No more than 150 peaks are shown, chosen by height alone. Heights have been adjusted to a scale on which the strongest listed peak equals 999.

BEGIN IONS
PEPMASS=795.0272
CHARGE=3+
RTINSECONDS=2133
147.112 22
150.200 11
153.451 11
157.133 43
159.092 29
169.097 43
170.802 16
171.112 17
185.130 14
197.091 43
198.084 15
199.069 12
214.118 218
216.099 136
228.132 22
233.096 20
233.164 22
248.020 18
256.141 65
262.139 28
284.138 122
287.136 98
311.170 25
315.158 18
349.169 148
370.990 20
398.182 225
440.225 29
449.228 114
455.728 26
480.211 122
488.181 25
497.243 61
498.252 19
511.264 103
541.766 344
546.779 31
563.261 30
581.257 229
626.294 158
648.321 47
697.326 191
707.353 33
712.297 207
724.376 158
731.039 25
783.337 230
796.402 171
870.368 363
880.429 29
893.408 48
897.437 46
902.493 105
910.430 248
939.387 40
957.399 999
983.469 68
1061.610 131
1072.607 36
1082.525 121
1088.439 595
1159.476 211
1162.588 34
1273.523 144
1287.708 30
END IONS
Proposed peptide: VNPWNIDAVTNAMSSAMTMSDK
Estimated confidence: almost certain, 99%
Competing matches: none found
Mods: none; Chemical formula: C99H159N27O35S3; Monoisotopic mass: 2382.0654 Da; Mass error: -2.4 ppm; Intensity explained: 71%; Backbone bonds with an ion: 15 of 21; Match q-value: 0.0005; Neutral mass: 2382.060 Da
Ion assignments: 147.112 is y1, 159.092 is immonium W, 171.112 is AV internal, 197.091 is b2-NH3, 214.118 is b2, 216.099 is TN internal, 228.132 is NI internal, 233.096 is MT internal, 256.141 is PW-CO internal, 262.139 is y2, 284.138 is PW internal, 287.136 is TNA internal, 311.170 is b3, 349.169 is y3, 398.182 is NPW internal, 480.211 is y4, 511.264 is PWNI internal, 581.257 is y5, 626.294 is PWNID internal, 697.326 is PWNIDA internal, 707.353 is b6-NH3, 712.297 is y6, 724.376 is b6, 783.337 is y7, 870.368 is y8, 893.408 is b8-NH3, 939.387 is y9-H2O, 957.399 is y9, 1088.439 is y10, 1159.476 is y11, 1273.523 is y12

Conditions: The sample analysed here came from Arabidopsis thaliana. The proteins had been digested by trypsin.